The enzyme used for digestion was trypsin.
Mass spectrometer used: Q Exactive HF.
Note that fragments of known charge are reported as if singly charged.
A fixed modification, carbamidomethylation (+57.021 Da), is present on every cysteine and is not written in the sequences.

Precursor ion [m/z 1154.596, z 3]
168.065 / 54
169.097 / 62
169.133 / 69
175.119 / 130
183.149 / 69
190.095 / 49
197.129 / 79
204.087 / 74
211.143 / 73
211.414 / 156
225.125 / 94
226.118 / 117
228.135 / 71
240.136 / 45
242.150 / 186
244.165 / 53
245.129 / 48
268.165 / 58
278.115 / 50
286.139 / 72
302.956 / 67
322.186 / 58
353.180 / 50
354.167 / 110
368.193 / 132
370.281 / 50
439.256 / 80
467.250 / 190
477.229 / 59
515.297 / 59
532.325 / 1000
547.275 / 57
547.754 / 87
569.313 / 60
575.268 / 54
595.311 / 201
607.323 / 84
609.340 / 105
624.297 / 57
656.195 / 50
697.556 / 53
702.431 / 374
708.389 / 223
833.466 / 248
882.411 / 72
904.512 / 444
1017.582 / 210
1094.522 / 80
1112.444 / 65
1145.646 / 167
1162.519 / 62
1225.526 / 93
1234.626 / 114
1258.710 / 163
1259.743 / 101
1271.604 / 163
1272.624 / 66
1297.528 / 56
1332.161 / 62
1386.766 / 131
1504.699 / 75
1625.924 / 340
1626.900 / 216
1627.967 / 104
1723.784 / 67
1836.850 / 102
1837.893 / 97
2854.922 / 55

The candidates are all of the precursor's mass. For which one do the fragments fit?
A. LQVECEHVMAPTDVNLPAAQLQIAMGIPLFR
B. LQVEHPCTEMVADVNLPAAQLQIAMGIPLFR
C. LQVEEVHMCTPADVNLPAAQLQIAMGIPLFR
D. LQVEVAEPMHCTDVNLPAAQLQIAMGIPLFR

B
Per candidate, the matched b and y ions number 14 for A, 17 for B, 14 for C and 14 for D.

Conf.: very high, 99%
Fragment assignments: internal-PA = 169.10, y1 = 175.12, internal-LP-CO = 183.15, internal-LP = 211.14, b2-NH3 = 225.13, internal-QV = 228.14, internal-PAA = 240.14, b2 = 242.15, internal-GIP = 268.17, internal-VAD = 286.14, y2 = 322.19, internal-PAAQ = 368.19, y4-NH3 = 515.30, y4 = 532.33, b9++ = 547.75, b5 = 607.32, y6 = 702.43, y7 = 833.47, y8 = 904.51, y9 = 1017.58, y10 = 1145.65, b10 = 1225.53, y11 = 1258.71, y12 = 1386.77, y15 = 1625.92, b15 = 1723.78, b16 = 1836.85